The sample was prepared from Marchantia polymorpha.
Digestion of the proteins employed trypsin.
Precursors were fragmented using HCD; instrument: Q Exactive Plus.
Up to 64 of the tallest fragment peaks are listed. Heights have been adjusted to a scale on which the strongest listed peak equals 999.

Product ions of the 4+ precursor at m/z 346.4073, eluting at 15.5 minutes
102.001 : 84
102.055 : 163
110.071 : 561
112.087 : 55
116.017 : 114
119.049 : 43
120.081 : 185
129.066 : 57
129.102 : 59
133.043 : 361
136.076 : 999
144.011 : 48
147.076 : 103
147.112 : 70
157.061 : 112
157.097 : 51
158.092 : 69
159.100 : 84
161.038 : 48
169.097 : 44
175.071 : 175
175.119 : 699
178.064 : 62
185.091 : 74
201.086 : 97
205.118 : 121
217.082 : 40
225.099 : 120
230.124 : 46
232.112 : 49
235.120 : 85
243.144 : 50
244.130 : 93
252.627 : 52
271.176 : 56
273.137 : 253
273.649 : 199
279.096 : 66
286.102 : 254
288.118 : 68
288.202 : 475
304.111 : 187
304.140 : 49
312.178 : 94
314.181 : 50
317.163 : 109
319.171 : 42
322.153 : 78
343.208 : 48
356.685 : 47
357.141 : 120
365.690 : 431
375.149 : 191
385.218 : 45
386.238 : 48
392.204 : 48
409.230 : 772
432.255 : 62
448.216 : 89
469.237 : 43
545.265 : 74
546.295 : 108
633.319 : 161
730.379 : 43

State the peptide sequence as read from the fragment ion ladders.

Neutral precursor mass: 1381.600 Da, from m/z 346.4073 at charge 4+.

y series, C-terminal residue first, counted from water plus a proton (19.018):
y1 175.119: +156.101 = R
y2 312.178: +137.059 = H
y3 409.230: +97.052 = P
y5 633.319: +224.089 = a gap, perhaps H + S
y6 730.379: +97.060 = P
From the end of the y ladder to the whole peptide (MH+): 652.23 = a gap of unknown composition

b ions: N-terminus first, starting mass one proton (1.007):
b2 175.071: +174.064 = a gap consistent with S + S
b3 304.111: +129.040 = E
b4 375.149: +71.038 = A

Between the cleavages of b 375.149 and y 730.379, by the precursor mass: 278.09 = a gap, perhaps D + Y, or M + M(+15.99)

From these steps alone: [gap 174.064]EA[gap 278.09]P[gap 224.089]PHR.

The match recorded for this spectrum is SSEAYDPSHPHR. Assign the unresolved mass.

The gap of 174.064 is SS, calculated 174.064.
The gap of 278.09 is YD, calculated 278.090.
The gap of 224.089 is SH, calculated 224.091.
Calculated mass 1381.601 Da; observed 1381.600 Da.

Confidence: very high, 99%
Annotation:
102.055  immonium E
110.071  immonium H
112.087  immonium R-NH3
136.076  immonium Y
147.076  a2
157.061  b2-H2O
157.097  internal PS-CO
158.092  y1-NH3
175.071  b2
175.119  y1
185.091  internal PS
201.086  internal EA
205.118  y3++
217.082  internal SE
225.099  internal SH
235.120  internal HP
244.130  y6+++
273.649  y4++
279.096  internal YD
286.102  b3-H2O
288.118  internal SEA
304.111  b3
304.140  internal PSH-H2O
312.178  y2
317.163  y5++
322.153  internal PSH
356.685  y6-H2O++
357.141  b4-H2O
365.690  y6++
375.149  b4
392.204  y3-NH3
409.230  y3
633.319  y5
730.379  y6